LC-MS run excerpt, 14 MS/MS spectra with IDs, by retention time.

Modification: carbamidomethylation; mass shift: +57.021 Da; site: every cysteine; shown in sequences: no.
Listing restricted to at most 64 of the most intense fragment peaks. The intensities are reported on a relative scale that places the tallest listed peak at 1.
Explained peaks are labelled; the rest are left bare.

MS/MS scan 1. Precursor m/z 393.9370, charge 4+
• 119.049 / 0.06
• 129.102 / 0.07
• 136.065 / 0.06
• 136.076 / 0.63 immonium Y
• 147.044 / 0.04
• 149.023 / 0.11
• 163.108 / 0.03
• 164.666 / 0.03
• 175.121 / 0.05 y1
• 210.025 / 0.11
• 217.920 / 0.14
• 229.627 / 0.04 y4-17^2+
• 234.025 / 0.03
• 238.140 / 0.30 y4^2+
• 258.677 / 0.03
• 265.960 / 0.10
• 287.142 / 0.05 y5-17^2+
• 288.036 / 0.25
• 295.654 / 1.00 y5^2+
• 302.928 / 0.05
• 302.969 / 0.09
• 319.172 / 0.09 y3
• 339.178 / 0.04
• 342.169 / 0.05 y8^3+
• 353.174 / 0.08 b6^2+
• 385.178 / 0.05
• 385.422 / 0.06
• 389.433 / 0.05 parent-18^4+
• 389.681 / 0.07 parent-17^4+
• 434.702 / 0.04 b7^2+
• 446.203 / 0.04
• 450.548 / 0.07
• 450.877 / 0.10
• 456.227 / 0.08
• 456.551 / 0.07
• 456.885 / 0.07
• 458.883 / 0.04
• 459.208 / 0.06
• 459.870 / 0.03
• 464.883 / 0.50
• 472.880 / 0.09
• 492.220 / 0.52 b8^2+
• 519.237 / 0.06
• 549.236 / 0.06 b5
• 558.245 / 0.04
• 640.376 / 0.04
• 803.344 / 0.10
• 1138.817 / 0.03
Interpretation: YGGRDRYDDRGSR
Posterior probability: 99%

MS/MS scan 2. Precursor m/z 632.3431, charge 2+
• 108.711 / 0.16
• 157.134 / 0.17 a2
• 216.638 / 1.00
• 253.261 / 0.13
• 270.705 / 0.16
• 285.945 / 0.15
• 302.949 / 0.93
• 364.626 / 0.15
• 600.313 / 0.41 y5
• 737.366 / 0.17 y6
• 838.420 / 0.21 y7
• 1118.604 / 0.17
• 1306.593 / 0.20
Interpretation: ALLQTHPEAQR
Posterior probability: 90%

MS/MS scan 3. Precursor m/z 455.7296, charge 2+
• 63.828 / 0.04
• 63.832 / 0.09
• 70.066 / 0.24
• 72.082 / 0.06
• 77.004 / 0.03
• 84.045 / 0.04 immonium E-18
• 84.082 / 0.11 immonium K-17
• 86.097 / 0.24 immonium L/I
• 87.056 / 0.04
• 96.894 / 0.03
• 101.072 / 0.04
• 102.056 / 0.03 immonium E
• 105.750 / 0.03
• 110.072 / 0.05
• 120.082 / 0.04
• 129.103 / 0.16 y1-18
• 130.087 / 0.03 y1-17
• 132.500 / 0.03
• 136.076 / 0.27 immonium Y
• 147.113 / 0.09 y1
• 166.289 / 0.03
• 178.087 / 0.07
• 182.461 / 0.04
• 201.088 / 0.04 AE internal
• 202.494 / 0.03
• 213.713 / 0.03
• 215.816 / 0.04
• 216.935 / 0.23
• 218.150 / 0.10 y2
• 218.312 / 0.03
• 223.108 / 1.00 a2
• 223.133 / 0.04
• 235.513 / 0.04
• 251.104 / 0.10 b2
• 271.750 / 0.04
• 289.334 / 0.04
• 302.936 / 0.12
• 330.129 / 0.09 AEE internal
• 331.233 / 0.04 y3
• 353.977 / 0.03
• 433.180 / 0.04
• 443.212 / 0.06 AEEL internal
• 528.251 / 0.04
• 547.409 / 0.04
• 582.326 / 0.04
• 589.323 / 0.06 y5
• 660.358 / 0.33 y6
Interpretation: SYAEELAK
Posterior probability: 99%

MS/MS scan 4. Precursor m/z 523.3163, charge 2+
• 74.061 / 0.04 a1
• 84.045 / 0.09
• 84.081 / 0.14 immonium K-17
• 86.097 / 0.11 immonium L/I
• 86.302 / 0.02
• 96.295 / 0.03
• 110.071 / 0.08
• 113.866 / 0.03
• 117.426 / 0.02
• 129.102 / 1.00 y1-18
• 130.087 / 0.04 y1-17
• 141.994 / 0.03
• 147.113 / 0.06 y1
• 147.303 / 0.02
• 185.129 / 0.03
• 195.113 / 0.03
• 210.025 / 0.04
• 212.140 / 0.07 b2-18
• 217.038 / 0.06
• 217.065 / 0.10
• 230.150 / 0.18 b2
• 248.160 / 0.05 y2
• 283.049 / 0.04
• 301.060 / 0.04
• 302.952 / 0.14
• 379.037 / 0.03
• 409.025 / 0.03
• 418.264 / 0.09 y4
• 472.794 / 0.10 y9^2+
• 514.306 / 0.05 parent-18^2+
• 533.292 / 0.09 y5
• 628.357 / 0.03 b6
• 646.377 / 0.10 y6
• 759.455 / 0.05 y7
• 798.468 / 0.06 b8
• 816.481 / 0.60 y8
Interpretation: TKGLIDGLTK
Posterior probability: 99%

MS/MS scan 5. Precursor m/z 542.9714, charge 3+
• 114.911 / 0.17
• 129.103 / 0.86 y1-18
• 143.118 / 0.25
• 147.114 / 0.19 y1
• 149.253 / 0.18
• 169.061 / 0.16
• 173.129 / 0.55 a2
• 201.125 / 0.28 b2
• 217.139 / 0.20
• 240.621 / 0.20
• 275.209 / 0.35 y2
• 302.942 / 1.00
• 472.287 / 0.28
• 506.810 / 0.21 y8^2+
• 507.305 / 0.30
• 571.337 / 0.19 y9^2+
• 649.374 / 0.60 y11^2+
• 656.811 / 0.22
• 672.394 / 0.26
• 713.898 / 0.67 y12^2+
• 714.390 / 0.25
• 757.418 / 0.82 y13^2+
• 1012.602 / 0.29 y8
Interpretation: LSEGVEPWRGQLKK
Posterior probability: 99%

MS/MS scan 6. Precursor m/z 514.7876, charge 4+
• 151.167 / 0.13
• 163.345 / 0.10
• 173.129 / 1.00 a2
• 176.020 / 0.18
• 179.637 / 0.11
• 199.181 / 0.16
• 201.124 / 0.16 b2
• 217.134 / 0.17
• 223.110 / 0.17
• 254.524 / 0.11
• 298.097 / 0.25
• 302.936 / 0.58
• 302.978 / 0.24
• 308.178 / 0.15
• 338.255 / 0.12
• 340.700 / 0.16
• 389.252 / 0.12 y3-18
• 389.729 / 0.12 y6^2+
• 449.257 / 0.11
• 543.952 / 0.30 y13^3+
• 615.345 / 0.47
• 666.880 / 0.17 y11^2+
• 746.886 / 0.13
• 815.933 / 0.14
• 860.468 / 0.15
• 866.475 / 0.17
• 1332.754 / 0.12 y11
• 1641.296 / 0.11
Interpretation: TVLIHCPEKISENKFLK
Posterior probability: 90%

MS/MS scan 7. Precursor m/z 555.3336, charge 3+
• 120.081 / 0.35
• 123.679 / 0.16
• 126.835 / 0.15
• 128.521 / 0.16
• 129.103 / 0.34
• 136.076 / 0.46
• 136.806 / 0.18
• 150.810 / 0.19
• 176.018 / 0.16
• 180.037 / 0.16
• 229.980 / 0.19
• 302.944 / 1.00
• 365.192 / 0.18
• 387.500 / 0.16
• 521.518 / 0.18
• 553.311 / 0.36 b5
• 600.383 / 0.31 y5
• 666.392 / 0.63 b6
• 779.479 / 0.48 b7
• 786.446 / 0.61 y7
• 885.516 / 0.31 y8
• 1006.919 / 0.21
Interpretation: RGEPLILVGEPSIKR
Posterior probability: 90%

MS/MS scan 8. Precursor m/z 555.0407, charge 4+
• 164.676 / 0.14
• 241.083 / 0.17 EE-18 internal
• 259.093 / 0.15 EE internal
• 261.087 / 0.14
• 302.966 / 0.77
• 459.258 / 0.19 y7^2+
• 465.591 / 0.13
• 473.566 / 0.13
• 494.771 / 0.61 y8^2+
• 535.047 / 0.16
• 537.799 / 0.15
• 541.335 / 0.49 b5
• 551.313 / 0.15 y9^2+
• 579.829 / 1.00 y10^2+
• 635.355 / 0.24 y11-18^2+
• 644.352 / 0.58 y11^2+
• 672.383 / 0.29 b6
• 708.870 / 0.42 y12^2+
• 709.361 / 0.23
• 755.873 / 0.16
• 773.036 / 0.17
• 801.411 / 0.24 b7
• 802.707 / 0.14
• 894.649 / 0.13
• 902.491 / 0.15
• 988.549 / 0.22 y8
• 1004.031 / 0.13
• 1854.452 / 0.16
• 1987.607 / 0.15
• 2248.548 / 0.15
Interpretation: KLEVAMEEEGLADEEKKLR
Posterior probability: 90%

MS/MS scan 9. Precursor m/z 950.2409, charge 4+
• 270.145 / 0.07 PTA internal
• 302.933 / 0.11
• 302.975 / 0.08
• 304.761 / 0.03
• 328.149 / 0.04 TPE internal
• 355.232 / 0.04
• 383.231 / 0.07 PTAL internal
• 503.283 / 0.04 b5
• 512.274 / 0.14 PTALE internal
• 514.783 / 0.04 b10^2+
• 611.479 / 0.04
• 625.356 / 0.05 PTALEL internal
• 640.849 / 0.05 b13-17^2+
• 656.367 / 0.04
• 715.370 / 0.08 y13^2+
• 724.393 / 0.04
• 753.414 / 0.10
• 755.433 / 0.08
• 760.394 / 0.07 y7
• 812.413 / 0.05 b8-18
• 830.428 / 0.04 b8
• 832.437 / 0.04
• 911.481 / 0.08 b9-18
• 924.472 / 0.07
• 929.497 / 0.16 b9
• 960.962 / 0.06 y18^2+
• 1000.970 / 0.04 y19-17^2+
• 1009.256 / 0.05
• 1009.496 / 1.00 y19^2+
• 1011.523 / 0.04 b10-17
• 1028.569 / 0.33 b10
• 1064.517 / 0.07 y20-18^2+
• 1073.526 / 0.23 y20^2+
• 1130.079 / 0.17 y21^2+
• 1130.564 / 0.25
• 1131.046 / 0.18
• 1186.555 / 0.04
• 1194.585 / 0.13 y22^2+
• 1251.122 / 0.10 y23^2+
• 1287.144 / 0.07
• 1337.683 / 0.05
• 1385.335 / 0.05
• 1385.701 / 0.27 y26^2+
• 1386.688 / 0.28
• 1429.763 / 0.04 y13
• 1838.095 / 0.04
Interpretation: SSVKTPETVVPTALELQPSTSTDRPVTSEPTSQATR
Posterior probability: 90%

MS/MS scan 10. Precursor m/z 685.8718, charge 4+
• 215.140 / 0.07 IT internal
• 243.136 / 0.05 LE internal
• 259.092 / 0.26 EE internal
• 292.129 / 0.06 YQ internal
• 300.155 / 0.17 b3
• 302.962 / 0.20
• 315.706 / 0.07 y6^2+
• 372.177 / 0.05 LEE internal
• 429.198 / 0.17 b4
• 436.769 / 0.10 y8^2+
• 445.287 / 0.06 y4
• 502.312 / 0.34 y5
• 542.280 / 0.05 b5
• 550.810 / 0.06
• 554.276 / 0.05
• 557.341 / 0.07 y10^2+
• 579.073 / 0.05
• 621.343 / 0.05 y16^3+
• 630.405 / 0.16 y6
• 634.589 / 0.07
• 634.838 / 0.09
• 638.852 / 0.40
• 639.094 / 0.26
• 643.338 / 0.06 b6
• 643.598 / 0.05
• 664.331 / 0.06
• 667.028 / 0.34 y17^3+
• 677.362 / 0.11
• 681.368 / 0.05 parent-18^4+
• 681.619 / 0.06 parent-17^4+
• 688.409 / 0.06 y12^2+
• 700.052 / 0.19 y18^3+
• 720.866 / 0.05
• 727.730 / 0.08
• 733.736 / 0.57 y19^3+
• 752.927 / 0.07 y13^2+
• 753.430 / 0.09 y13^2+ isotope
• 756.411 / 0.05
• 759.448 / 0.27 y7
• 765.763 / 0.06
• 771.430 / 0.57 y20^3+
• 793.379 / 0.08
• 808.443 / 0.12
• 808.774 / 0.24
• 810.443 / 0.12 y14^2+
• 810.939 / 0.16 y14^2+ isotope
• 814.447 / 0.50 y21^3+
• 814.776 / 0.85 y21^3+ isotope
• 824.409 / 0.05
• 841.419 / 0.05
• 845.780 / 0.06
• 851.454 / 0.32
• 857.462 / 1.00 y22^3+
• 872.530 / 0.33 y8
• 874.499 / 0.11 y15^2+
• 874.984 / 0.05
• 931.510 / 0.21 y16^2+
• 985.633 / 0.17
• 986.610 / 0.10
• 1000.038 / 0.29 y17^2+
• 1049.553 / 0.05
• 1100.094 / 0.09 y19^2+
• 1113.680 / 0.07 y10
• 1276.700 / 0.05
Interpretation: GLEEITVHNKDEVYQILEKGAAKR
Posterior probability: 99%

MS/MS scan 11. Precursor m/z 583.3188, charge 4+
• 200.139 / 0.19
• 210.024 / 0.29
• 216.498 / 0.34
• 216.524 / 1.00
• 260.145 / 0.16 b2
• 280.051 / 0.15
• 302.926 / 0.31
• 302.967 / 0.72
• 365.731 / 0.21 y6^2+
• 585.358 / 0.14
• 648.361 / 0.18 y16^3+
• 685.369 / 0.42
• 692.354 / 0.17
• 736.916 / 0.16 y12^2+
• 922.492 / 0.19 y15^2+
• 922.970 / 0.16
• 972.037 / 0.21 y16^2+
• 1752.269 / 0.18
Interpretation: MKQVEELYHSLLELGEKRK
Posterior probability: 90%

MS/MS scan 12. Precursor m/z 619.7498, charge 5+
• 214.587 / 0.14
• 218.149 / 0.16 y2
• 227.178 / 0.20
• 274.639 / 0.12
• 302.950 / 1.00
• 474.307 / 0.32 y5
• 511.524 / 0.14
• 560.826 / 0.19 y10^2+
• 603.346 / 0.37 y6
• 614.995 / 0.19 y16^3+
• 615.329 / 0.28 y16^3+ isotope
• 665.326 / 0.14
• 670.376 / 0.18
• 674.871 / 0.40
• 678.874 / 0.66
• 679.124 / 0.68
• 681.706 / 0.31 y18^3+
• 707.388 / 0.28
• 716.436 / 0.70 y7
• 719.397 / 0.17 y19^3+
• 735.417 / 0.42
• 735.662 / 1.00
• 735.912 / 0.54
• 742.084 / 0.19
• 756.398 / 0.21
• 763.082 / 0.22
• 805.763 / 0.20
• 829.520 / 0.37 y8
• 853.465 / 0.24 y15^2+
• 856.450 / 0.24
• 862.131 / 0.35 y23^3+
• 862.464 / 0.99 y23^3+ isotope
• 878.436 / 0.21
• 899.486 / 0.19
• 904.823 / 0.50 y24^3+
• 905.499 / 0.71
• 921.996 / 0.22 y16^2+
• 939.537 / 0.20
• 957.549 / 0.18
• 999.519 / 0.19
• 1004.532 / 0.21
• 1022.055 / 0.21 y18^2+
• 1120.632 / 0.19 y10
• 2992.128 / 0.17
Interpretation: GVIIKGLEEITVHNKDEVYQILEKGAAK
Posterior probability: 90%

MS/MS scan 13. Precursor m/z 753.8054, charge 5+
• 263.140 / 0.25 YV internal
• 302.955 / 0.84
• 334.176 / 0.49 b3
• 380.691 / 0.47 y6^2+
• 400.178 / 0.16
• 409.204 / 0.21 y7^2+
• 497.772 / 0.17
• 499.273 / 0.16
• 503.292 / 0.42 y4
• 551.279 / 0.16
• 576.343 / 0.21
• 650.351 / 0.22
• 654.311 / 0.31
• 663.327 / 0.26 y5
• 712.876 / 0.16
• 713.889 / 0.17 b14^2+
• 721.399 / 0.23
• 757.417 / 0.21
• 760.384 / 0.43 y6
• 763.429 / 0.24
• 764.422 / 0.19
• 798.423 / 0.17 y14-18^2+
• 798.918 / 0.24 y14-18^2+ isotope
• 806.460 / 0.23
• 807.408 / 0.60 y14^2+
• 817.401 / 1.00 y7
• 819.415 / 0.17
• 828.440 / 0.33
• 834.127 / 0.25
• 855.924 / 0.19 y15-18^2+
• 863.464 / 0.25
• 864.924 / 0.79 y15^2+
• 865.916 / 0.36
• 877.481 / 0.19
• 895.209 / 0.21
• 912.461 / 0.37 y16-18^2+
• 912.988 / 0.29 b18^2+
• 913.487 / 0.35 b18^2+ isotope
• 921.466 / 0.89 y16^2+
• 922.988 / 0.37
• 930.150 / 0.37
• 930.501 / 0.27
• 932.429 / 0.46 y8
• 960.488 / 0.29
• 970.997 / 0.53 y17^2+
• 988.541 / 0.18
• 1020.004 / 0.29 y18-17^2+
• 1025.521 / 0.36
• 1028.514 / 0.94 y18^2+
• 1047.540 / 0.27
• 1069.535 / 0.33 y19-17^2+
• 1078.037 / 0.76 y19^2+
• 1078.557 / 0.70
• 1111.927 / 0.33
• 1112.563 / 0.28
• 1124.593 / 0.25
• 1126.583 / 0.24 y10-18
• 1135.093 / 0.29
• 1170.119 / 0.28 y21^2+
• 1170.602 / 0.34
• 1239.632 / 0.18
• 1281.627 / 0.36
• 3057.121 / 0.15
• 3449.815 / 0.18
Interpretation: VAYVSFGPHAGKLVAIVDVIDQNRALVDGPCTQVR
Posterior probability: 90%

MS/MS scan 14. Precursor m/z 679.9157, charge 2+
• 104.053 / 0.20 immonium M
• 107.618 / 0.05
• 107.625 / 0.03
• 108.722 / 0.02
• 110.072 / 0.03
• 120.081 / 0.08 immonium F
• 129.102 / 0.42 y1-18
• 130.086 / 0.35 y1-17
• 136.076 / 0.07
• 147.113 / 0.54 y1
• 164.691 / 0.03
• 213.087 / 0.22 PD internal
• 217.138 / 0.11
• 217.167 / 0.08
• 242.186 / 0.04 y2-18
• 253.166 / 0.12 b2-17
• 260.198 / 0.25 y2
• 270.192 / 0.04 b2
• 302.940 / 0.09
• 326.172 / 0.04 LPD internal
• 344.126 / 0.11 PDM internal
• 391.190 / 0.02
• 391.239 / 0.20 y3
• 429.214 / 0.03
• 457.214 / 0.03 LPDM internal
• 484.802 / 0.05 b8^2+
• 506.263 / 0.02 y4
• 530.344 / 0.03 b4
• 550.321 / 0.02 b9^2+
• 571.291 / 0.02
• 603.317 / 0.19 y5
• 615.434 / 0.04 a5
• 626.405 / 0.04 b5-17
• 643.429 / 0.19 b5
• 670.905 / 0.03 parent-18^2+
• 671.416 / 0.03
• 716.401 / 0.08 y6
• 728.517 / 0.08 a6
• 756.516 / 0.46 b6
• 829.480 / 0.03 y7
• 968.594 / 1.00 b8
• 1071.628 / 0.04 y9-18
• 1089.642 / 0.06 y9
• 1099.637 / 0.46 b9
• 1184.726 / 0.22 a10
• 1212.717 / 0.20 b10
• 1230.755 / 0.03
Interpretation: IRFLILPDMLK
Posterior probability: 99%

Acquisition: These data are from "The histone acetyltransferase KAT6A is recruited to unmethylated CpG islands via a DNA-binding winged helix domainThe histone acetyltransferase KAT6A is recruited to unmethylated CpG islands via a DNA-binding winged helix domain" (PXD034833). Sample source (organism): Homo sapiens. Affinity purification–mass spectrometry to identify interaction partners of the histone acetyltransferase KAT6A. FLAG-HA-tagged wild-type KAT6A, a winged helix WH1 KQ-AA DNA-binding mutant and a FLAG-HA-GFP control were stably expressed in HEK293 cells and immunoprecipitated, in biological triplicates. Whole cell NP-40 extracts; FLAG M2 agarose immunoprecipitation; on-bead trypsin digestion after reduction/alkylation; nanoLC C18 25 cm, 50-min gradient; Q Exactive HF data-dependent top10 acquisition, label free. Sample details: strain: HEK293; material: cells; extract: FLAG immunoprecipitation. For digestion, trypsin was used. Note that the data were acquired on Q Exactive HF with HCD fragmentation.